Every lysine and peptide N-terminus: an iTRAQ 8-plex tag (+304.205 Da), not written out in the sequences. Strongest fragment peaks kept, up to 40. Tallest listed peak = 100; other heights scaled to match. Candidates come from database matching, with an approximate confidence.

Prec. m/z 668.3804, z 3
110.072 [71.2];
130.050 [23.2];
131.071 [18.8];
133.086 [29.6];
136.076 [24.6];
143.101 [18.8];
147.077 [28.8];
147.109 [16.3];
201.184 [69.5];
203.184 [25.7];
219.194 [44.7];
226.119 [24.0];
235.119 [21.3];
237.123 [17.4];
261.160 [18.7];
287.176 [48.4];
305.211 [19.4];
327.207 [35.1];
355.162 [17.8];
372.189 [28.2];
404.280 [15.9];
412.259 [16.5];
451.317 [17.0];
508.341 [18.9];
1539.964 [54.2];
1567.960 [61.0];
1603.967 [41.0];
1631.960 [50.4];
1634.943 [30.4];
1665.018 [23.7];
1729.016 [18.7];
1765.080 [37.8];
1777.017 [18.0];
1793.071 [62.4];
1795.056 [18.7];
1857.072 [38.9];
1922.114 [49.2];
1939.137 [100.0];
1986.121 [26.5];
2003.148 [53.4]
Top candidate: SM(ox)KIRPFFPQQ
Probability: 25%
Also possible: SMKIRP(ox)FFPQQ (10%)
Observed mass: 2002.119 Da
Assignments, taking the likeliest candidate: 147.077 -> y1, 372.189 -> y3, 1631.960 -> b8, 1729.016 -> b9, 1857.072 -> b10, 130.050 -> y1-NH3, 355.162 -> y3-NH3, 1567.960 -> b8-CH4SO, 1665.018 -> b9-CH4SO, 1793.071 -> b10-CH4SO, 1603.967 -> a8, 2003.148 -> precursor, 305.211 -> cleaved tag

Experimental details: The sample derives from Homo sapiens. Recorded for this sample: material: wound scraping; clinical group: neuropathic diabetic foot ulcer. The proteins were cleaved with trypsin. Measured on Q Exactive. Fragment m/z values are singly charged equivalents where a charge could be assigned, and as recorded otherwise.